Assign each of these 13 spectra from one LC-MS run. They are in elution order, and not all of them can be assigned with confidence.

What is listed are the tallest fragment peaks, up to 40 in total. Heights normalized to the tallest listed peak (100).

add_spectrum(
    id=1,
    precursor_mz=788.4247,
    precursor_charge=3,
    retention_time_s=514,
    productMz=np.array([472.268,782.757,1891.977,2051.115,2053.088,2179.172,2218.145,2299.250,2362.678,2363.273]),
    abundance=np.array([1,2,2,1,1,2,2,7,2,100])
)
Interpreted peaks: y4 (472.268), prec-NH3+++ (782.757), b17 (1891.977), y18 (2051.115), y19 (2179.172), prec (2363.273)
Best match: SPKKKESVEKAM[+15.9949]KTTTTPEVK, probability 60%

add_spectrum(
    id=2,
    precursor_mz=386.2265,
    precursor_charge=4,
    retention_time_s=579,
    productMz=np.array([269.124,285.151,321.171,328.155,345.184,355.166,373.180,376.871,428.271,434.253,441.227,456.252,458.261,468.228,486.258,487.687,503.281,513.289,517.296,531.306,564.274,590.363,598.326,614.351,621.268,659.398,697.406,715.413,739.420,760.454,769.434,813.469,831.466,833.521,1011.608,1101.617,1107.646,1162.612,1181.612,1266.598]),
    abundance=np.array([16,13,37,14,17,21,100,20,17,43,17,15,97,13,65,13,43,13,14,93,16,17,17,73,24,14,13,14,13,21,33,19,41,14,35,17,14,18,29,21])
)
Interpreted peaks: b2-NH3 (269.124), y3 (321.171), a3 (345.184), b3-H2O (355.166), b3 (373.180), y4 (434.253), y9-NH3++ (456.252), a4 (458.261), b4 (486.258), y5-H2O (513.289), y5 (531.306), b5 (614.351), y6 (659.398), y7 (760.454), y8-H2O (813.469)
Best match: RESLKPATKPLSSK, probability 99%
Chemical formula: C67H120N20O21 | Calculated monoisotopic mass: 1540.8937 Da | Backbone bonds with an ion: 8 of 13 | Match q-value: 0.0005

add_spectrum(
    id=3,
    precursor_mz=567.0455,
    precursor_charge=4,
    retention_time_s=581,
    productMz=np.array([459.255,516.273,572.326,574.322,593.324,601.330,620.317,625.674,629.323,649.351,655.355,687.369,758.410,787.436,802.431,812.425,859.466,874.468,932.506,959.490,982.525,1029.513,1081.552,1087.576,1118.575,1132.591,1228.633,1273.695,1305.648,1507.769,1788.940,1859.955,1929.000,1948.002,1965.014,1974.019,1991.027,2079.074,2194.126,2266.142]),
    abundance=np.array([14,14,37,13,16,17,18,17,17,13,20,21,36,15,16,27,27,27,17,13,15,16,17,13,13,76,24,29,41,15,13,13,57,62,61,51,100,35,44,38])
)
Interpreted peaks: y11++ (574.322), b14-H2O++ (687.369), b7 (758.410), b8 (859.466), y8 (874.468), b10-H2O (1029.513), b11 (1118.575), y13 (1305.648), y15 (1507.769), y19-H2O (1948.002), b19-H2O (1974.019), y20 (2079.074), y21 (2194.126)
Best match: ADLSRSKTTSASSVKRNTTPTG, probability 90%
Chemical formula: C91H161N31O36 | Calculated monoisotopic mass: 2264.1721 Da | Backbone bonds with an ion: 7 of 21 | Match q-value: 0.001

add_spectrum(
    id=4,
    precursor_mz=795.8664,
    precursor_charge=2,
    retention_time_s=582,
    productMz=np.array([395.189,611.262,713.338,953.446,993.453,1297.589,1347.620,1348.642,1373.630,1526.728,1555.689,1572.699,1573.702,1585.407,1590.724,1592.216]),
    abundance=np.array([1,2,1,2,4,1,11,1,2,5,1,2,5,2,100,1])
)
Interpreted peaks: y3 (395.189), y5 (611.262), b13++ (713.338), y9 (993.453), b12 (1297.589), y12 (1347.620), y12 13C (1348.642), prec (1590.724)
Best match: NEPEKPVADSETKM[+15.9949], probability 90%
Chemical formula: C65H107N17O27S | Calculated monoisotopic mass: 1589.7243 Da | Backbone bonds with an ion: 6 of 13 | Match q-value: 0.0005

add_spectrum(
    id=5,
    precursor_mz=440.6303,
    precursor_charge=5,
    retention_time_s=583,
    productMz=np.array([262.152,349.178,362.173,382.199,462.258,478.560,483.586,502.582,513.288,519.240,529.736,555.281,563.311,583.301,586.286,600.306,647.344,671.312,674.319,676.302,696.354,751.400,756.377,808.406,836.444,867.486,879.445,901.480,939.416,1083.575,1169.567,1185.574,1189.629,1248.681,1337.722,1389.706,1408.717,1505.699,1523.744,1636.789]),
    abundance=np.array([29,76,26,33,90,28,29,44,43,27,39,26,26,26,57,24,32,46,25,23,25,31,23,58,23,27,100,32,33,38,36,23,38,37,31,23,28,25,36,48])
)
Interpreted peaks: y2 (262.152), y3 (349.178), y4 (462.258), y5 (563.311), b10++ (583.301), b5 (586.286), b11++ (647.344), b12-NH3++ (696.354), b7 (836.444), b12 (1408.717), b13-H2O (1505.699), b13 (1523.744), b14 (1636.789)
Best match: GEKRDLHSKNKDDLTLSRS, probability 99%
Chemical formula: C90H155N31O33 | Calculated monoisotopic mass: 2198.1404 Da | Backbone bonds with an ion: 10 of 18 | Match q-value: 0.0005

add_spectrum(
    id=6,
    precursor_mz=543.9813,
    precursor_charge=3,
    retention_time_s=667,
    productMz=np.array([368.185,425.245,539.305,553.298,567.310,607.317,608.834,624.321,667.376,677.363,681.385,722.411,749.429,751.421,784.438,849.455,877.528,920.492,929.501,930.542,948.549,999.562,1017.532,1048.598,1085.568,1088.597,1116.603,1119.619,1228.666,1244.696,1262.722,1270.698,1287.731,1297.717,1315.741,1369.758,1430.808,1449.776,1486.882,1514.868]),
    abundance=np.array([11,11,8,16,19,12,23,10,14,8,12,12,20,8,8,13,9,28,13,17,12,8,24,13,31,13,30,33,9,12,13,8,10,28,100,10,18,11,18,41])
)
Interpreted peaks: int APAQ (368.185), b9++ (425.245), int PKGAQA (553.298), b6 (567.310), b13++ (608.834), y14++ (667.376), b15++ (722.411), b16-NH3++ (749.429), y16++ (751.421), b10 (920.492), b11 (1048.598), b12 (1119.619), y13 (1262.722), a14 (1287.731), b14-H2O (1297.717), b14 (1315.741), y15 (1430.808), a16 (1486.882), b16 (1514.868)
Best match: KAPAQAPKGAQAPVKAP, probability 99%
Chemical formula: C73H124N22O20 | Calculated monoisotopic mass: 1628.9362 Da | Backbone bonds with an ion: 13 of 16 | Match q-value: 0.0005

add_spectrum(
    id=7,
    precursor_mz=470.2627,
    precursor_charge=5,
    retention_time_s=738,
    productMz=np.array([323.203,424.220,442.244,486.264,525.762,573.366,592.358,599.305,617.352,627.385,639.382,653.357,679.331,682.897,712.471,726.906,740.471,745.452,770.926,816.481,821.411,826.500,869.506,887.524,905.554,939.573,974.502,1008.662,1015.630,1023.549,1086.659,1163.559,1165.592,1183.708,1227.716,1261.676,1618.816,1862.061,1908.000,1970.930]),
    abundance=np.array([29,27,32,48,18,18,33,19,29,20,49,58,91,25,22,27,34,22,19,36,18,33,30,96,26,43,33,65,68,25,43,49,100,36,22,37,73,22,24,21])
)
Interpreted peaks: int PPK (323.203), b5 (486.264), y11++ (592.358), y5 (617.352), y14++ (726.906), y6 (745.452), y7 (816.481), y8-H2O (869.506), y8 (887.524), y9 (1015.630), y10 (1086.659), y11 (1183.708), y18 (1862.061)
Best match: AANKTPPKSPGDPAKAAKRLSLE, probability 90%
Chemical formula: C102H175N31O32 | Calculated monoisotopic mass: 2346.3019 Da | Backbone bonds with an ion: 9 of 22 | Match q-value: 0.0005

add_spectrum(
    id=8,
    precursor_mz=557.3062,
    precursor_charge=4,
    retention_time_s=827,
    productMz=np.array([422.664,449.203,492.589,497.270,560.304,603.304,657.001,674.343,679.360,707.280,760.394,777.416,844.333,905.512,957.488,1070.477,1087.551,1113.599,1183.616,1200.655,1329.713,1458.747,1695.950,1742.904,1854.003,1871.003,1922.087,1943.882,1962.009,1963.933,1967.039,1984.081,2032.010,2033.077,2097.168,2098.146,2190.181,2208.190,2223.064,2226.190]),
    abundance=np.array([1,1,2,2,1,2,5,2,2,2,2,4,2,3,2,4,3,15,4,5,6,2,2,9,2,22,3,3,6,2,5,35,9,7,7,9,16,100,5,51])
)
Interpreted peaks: y5 (603.304), y6 (674.343), prec++ (1113.599), y10 (1200.655), y11 (1329.713), y12 (1458.747), y14 (1742.904), y15 (1871.003), y16-NH3 (1967.039), y16 (1984.081), y17 (2097.168), y17 13C (2098.146), prec (2226.190)
Best match: ELLKRQEELERKAAELDR, probability 99%
Chemical formula: C94H164N30O32 | Calculated monoisotopic mass: 2225.2128 Da | Backbone bonds with an ion: 9 of 17 | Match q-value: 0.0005

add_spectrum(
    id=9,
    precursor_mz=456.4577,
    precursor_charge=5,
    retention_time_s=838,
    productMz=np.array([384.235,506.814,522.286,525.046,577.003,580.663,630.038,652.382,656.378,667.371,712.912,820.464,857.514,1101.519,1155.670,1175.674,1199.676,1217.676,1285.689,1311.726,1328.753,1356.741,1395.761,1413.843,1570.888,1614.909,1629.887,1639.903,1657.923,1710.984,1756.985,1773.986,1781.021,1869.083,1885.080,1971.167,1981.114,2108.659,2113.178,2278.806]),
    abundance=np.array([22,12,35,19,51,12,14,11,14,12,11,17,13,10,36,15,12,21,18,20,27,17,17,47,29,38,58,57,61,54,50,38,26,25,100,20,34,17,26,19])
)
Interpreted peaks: b3 (384.235), y4 (522.286), b12-NH3++ (656.378), b13-NH3++ (712.912), b15-H2O++ (820.464), b12-NH3 (1311.726), b12 (1328.753), b14 (1570.888), b15-H2O (1639.903), b15 (1657.923), b16 (1756.985), b17 (1885.080), b18-NH3 (1981.114), b19 (2113.178)
Best match: NIRHRPGGGRVKIESVKLDF, probability 90%
Chemical formula: C100H168N34O27 | Calculated monoisotopic mass: 2277.2818 Da | Backbone bonds with an ion: 7 of 19 | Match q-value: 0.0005

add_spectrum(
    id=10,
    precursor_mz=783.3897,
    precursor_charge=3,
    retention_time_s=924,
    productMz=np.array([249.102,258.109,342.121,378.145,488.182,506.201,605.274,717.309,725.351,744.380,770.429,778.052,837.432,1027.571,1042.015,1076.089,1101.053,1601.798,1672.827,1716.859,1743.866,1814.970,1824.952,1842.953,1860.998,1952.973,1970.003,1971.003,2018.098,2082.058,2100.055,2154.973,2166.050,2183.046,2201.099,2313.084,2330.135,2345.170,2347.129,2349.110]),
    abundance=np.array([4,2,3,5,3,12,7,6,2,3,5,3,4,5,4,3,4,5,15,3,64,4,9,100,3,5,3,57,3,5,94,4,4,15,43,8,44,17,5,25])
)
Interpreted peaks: y2 (249.102), int QE (258.109), y3 (378.145), y4-H2O (488.182), y4 (506.201), y5 (605.274), b14++ (744.380), b8 (770.429), b10 (1027.571), b20-NH3++ (1042.015), b21++ (1101.053), b15 (1601.798), b16 (1672.827), b17 (1743.866), b18-H2O (1824.952), b18 (1842.953), b19-H2O (1952.973), b19 (1971.003), b20-H2O (2082.058), b20 (2100.055), b21-H2O (2183.046), b21 (2201.099)
Best match: ALGTKEGIKEPESFNAAVQETE, probability 90%
Chemical formula: C101H162N26O38 | Calculated monoisotopic mass: 2347.1543 Da | Backbone bonds with an ion: 10 of 21 | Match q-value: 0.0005

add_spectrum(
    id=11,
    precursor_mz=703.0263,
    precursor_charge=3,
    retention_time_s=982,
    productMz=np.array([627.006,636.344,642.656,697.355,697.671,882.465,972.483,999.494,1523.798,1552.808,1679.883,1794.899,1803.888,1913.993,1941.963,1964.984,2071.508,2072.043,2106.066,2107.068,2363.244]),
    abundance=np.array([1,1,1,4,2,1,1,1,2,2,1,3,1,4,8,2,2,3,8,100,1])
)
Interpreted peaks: prec-NH3+++ (697.355), b9 (882.465), b17 (1679.883), b18 (1794.899), a19 (1913.993), b19 (1941.963), y18 (1964.984), prec (2107.068)
Best match: AAQKNKGPSPVSSEGIKDFF, probability 90%
Chemical formula: C94H147N25O30 | Calculated monoisotopic mass: 2106.0746 Da | Backbone bonds with an ion: 5 of 19 | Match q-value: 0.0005

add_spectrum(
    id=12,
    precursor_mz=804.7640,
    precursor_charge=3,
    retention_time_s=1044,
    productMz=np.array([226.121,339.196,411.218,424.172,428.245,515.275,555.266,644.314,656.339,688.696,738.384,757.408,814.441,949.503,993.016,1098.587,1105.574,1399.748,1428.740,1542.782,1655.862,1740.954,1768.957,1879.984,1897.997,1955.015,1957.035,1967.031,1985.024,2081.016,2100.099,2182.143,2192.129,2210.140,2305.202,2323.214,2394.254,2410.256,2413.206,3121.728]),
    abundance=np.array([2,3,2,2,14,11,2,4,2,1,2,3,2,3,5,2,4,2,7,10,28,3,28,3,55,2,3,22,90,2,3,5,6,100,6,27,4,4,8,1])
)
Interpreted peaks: int PQ (226.121), int PQL (339.196), y4-NH3 (411.218), y4 (428.245), y5 (515.275), y6 (644.314), y7 (757.408), b18++ (949.503), b19++ (993.016), b21++ (1105.574), b14 (1428.740), b15 (1542.782), b16 (1655.862), a17 (1740.954), b17 (1768.957), b18-H2O (1879.984), b18 (1897.997), a19 (1957.035), b19-H2O (1967.031), b19 (1985.024), a21 (2182.143), b21-H2O (2192.129), b21 (2210.140), b22-H2O (2305.202), b22 (2323.214)
Best match: SPRRLSNVSSSGSINLLESPQLA, probability 90%
Chemical formula: C101H174N32O36 | Calculated monoisotopic mass: 2411.2769 Da | Backbone bonds with an ion: 8 of 22 | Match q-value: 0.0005

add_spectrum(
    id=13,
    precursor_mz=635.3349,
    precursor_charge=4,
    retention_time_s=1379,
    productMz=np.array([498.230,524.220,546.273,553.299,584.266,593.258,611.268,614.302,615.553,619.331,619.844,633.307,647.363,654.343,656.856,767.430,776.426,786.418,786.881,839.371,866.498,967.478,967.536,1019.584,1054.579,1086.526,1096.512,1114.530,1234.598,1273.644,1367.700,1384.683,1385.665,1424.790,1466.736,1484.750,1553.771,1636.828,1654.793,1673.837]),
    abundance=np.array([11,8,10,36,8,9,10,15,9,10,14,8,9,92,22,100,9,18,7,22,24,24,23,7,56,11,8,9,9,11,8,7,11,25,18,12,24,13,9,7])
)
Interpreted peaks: b5 (524.220), y4 (553.299), b6-H2O (593.258), b6 (611.268), b11++ (614.302), prec-CH4SO++++ (619.331), y12-H2O++ (647.363), y5 (654.343), y6 (767.430), b8 (839.371), y7 (866.498), b9 (967.478), y8 (967.536), y9 (1054.579), a10 (1086.526), b10-H2O (1096.512), b10 (1114.530), b13-H2O (1367.700), b13 (1385.665), y13 (1424.790), b14-H2O (1466.736), b14 (1484.750), b15-H2O (1553.771), b16-H2O (1654.793)
Best match: PAM[+15.9949]HASLDKFLASVSTVLTSKYR, probability 99%
Chemical formula: C113H184N30O34S | Calculated monoisotopic mass: 2537.3312 Da | Backbone bonds with an ion: 13 of 22 | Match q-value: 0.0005

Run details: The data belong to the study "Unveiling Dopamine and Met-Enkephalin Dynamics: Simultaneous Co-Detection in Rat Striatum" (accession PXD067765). The sample was sourced from Rattus norvegicus. Conditions of this sample: material: striatal slice releasate; extract: C18 microbead capture. Which protease was used? None; the peptides were measured undigested. Measured on timsTOF Pro 2.